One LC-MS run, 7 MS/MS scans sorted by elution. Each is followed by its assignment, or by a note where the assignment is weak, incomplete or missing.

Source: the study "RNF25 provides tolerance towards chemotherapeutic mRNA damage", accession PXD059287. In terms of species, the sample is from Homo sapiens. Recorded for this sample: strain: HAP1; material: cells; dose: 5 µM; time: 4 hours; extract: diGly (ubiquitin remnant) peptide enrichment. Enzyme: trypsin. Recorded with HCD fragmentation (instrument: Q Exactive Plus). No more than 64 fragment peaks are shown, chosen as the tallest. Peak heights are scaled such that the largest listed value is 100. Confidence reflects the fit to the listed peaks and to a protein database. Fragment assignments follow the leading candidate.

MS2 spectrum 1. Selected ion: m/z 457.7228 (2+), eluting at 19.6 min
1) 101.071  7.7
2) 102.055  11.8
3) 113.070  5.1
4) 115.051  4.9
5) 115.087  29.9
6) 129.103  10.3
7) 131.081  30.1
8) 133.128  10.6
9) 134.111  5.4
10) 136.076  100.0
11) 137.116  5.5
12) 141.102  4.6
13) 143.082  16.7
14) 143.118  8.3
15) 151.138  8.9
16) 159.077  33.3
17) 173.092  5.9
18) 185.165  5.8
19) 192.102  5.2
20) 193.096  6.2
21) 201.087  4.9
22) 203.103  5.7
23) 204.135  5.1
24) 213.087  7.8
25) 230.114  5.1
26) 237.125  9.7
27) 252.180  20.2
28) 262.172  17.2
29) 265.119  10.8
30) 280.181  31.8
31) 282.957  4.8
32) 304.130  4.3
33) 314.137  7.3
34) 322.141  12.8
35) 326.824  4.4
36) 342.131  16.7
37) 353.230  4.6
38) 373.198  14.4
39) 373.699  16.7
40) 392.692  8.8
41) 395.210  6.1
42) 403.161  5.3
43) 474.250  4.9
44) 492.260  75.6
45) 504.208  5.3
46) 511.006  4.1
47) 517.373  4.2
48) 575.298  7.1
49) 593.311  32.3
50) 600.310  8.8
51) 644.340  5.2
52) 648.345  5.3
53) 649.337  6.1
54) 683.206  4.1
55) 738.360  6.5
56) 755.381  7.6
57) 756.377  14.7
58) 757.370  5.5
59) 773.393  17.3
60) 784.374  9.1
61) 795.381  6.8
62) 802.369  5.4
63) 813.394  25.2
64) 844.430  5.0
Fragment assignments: 151.138 is y1 | 280.181 is y2 | 395.210 is y3 | 492.260 is y4 | 593.311 is y5 | 756.377 is y6 | 813.394 is y7 | 159.077 is b2 | 322.141 is b3 | 133.128 is y1-H2O | 134.111 is y1-NH3 | 262.172 is y2-H2O | 474.250 is y4-H2O | 575.298 is y5-H2O | 738.360 is y6-H2O | 795.381 is y7-H2O | 304.130 is b3-H2O | 131.081 is a2 | 213.087 is int(PD) | 237.125 is int(YT-CO) | 265.119 is int(YT) | 314.137 is int(TPD) | 342.131 is int(PDE) | 102.055 is immonium E | 136.076 is immonium Y
Putative peptide: TGYTPDEK[+4.0251]
Certainty: confident, 99%
Competing matches: none
Error: -2.2 ppm
Backbone bonds with an ion: 7 of 7
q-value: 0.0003
Source protein: NADH dehydrogenase [ubiquinone] 1 beta subcomplex subunit 6 (NDUFB6, O95139)

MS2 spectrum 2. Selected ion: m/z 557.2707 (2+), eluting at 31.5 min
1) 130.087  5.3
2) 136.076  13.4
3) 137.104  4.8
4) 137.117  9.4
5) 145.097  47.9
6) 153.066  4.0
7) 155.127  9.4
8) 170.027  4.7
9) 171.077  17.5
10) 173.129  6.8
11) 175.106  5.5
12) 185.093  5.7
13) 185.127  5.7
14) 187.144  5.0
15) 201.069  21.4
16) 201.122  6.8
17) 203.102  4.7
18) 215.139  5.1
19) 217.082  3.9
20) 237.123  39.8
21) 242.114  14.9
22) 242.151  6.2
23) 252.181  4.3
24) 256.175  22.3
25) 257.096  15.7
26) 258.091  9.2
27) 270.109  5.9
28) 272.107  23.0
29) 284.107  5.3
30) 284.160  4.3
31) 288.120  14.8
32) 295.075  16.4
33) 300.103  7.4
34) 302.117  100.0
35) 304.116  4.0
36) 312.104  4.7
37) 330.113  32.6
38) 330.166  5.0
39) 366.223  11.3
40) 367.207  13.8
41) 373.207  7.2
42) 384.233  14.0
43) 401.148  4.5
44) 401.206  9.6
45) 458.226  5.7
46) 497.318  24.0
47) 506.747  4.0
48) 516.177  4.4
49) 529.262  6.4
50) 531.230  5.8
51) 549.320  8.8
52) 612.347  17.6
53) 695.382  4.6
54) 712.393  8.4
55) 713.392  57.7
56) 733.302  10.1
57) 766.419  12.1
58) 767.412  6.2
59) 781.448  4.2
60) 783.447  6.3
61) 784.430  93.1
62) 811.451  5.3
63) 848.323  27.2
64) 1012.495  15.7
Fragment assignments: 155.127 is y1 | 256.175 is y2 | 384.233 is y3 | 497.318 is y4 | 612.347 is y5 | 713.392 is y6 | 784.430 is y7 | 1012.495 is y8 | 506.747 is y8++ | 330.113 is b2 | 401.148 is b3 | 137.117 is y1-H2O | 366.223 is y3-H2O | 367.207 is y3-NH3 | 695.382 is y6-H2O | 766.419 is y7-H2O | 312.104 is b2-H2O | 302.117 is a2 | 217.082 is int(TD) | 242.151 is int(LQ) | 270.109 is int(ATD-H2O) | 272.107 is int(C[+125.0477]A-CO) | 288.120 is int(ATD) | 300.103 is int(C[+125.0477]A) | 330.166 is int(TDL) | 401.206 is int(ATDL) | 458.226 is int(TDLQ) | 516.177 is int(C[+125.0477]ATD)
Putative peptide: TC[+125.0477]ATDLQTK[+8.0142]
Certainty: fairly confident, 90%
Competing matches: none
Source protein: 3'(2'),5'-bisphosphate nucleotidase 1 (BPNT1, O95861)

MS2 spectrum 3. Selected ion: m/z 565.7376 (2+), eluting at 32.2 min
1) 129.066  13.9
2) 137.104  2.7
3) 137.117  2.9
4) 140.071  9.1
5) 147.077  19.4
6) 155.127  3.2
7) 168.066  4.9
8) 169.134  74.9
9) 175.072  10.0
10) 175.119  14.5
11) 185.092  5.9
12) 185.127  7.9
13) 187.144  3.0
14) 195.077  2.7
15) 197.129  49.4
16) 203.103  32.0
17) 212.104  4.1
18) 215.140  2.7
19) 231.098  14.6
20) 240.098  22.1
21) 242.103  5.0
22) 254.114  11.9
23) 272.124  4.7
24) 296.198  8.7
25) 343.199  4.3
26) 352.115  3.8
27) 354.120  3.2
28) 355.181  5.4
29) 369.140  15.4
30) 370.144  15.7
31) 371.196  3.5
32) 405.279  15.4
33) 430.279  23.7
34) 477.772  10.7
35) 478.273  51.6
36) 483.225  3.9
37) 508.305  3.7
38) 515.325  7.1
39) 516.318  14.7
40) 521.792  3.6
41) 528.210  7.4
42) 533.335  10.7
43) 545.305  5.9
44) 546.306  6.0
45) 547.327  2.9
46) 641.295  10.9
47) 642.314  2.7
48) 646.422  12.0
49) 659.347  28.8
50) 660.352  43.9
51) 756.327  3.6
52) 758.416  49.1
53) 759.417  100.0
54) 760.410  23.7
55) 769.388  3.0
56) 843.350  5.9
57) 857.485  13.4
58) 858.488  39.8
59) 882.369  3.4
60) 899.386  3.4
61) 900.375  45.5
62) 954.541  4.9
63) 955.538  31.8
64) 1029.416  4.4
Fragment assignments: 185.127 is y1 | 528.210 is y3 | 641.295 is y4 | 756.327 is y5 | 843.350 is y6 | 900.375 is y7 | 1029.416 is y8 | 231.098 is b2 | 882.369 is y7-H2O | 203.103 is a2
Putative peptide: TEGSDLC[+125.0477]DR[+10.0083]
Certainty: fairly confident, 90%
Competing matches: none
Source protein: Dolichyl-diphosphooligosaccharide--protein glycosyltransferase subunit 1 (RPN1, P04843)

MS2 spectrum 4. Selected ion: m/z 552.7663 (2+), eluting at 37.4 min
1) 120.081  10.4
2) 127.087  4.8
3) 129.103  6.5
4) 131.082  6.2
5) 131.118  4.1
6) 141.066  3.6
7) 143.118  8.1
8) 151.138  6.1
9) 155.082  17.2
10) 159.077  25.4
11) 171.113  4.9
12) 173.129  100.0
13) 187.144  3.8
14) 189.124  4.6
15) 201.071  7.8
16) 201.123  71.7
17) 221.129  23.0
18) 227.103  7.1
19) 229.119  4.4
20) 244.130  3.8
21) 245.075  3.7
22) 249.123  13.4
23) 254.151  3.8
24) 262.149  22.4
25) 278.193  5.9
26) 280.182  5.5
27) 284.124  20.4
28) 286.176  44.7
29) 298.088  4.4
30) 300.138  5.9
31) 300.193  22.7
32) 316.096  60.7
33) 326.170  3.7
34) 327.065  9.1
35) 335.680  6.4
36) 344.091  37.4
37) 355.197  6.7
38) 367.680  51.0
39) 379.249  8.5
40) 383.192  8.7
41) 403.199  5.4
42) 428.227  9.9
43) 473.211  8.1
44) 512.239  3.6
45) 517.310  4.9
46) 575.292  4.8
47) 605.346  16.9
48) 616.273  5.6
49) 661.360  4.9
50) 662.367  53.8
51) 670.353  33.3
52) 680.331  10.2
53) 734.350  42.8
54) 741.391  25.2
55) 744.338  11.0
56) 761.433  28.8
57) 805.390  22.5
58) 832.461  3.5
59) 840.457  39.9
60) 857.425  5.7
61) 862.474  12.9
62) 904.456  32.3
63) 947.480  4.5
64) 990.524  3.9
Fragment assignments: 151.138 is y1 | 280.182 is y2 | 379.249 is y3 | 605.346 is y5 | 662.367 is y6 | 761.433 is y7 | 344.091 is b2 | 316.096 is a2 | 254.151 is int(VGP) | 284.124 is int(GPE) | 326.170 is int(PEV) | 383.192 is int(VGPE)
Putative peptide: DC[+125.0477]VGPEVEK[+4.0251]
Certainty: leaning, 75%
Competing matches: none

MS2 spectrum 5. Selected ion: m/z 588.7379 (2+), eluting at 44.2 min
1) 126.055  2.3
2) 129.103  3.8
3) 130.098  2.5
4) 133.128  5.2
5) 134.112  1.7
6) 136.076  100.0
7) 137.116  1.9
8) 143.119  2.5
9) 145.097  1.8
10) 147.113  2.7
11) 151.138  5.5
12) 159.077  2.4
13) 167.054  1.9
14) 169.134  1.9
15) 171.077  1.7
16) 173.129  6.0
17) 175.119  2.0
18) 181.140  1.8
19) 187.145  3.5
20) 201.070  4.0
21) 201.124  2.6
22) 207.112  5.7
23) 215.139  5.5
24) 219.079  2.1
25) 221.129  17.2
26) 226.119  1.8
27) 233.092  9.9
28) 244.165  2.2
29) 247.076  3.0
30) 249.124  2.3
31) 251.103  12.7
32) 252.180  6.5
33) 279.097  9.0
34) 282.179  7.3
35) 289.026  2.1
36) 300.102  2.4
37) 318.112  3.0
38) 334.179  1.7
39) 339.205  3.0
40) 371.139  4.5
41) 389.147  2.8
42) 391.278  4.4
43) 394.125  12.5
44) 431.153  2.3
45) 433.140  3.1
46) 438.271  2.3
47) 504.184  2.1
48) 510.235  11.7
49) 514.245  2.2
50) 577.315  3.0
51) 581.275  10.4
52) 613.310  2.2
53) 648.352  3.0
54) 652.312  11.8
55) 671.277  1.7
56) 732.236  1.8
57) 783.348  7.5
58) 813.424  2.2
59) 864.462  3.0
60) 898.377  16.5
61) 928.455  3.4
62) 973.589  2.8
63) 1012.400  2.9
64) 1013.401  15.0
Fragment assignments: 151.138 is y1 | 282.179 is y2 | 510.235 is y3 | 581.275 is y4 | 652.312 is y5 | 783.348 is y6 | 898.377 is y7 | 1013.401 is y8 | 279.097 is b2 | 394.125 is b3 | 133.128 is y1-H2O | 134.112 is y1-NH3 | 251.103 is a2 | 219.079 is int(DM-CO) | 247.076 is int(DM) | 300.102 is int(AC[+125.0477]) | 318.112 is int(DMA) | 371.139 is int(AAC[+125.0477]) | 389.147 is int(DMAA) | 433.140 is int(DDMA) | 136.076 is immonium Y
Putative peptide: YDDMAAC[+125.0477]MK[+4.0251]
Certainty: fairly confident, 90%
Competing matches: none
Source protein: 14-3-3 protein zeta/delta (YWHAZ, P63104)

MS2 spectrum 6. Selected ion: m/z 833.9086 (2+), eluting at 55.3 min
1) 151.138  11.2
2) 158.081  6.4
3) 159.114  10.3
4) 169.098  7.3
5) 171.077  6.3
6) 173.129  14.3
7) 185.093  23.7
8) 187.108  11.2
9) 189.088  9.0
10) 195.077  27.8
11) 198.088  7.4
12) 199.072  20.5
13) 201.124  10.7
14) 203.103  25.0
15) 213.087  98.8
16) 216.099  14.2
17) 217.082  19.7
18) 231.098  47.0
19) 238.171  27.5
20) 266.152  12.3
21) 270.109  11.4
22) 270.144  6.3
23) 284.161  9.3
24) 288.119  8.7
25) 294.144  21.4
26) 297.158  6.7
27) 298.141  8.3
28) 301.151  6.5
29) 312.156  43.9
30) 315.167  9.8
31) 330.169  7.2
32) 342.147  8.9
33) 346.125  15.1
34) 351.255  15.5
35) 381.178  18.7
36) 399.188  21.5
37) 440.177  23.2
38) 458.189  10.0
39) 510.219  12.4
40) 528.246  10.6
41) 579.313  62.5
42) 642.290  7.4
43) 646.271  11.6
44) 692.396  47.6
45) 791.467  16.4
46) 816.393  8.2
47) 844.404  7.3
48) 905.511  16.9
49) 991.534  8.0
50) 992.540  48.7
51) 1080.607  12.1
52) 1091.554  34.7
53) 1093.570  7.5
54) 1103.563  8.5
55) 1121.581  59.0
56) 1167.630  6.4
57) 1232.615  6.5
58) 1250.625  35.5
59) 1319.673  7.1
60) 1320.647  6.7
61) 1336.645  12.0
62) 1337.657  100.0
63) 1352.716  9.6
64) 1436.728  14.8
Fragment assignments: 151.138 is y1 | 238.171 is y2 | 351.255 is y3 | 579.313 is y4 | 692.396 is y5 | 791.467 is y6 | 905.511 is y7 | 992.540 is y8 | 1121.581 is y9 | 1250.625 is y10 | 1337.657 is y11 | 1436.728 is y12 | 231.098 is b2 | 330.169 is b3 | 1103.563 is y9-H2O | 1232.615 is y10-H2O | 213.087 is b2-H2O | 312.156 is b3-H2O | 399.188 is b4-H2O | 203.103 is a2 | 159.114 is int(VS-CO) | 169.098 is int(VS-H2O) | 173.129 is int(TV-CO) | 187.108 is int(VS) | 189.088 is int(SE-CO) | 199.072 is int(SE-H2O) | 201.124 is int(TV) | 217.082 is int(SE) | 301.151 is int(SNV) | 342.147 is int(LC[+125.0477]) | 346.125 is int(SEE)
Putative peptide: ETVSEESNVLC[+125.0477]LSK[+4.0251]
Certainty: fairly confident, 90%
Competing matches: none
Source protein: Elongation factor 2 (EEF2, P13639)

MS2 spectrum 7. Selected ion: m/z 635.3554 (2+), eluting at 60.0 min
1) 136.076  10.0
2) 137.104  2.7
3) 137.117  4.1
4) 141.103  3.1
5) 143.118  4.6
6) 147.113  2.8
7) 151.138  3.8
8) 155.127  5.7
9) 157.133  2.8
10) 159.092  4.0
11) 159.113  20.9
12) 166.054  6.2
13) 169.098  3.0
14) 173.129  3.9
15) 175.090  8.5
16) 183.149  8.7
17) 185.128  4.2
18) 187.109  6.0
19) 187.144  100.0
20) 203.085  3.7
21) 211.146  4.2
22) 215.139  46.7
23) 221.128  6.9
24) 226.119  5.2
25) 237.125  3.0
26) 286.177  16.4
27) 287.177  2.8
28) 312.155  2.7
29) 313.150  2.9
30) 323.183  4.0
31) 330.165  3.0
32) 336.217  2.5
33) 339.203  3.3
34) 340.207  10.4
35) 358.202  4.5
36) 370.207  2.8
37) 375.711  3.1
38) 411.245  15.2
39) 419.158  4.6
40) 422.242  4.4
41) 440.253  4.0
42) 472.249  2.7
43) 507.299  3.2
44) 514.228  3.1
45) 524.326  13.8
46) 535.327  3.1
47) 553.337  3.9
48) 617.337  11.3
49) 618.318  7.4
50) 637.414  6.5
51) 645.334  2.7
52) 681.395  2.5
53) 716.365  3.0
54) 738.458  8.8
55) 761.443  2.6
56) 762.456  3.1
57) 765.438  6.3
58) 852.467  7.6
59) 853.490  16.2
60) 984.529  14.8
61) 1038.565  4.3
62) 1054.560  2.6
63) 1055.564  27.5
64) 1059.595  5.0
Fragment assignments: 155.127 is y1 | 340.207 is y3 | 411.245 is y4 | 524.326 is y5 | 637.414 is y6 | 738.458 is y7 | 853.490 is y8 | 984.529 is y9 | 1055.564 is y10 | 215.139 is b2 | 286.177 is b3 | 137.117 is y1-H2O | 323.183 is y3-NH3 | 507.299 is y5-NH3 | 514.228 is b5-H2O | 187.144 is a2 | 157.133 is int(LA-CO) | 175.090 is int(AM-CO) | 185.128 is int(LA) | 203.085 is int(AM) | 312.155 is int(DTI-H2O) | 330.165 is int(DTI) | 370.207 is int(LANA) | 419.158 is int(AMDT)
Putative peptide: TLAMDTILANAK[+8.0142]
Certainty: confident, 99%
Competing matches: none
Error: +5.7 ppm
Backbone bonds with an ion: 9 of 11
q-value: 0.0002
Source protein: Glucosamine-6-phosphate deaminase 2 (GNPDA2, Q8TDQ7)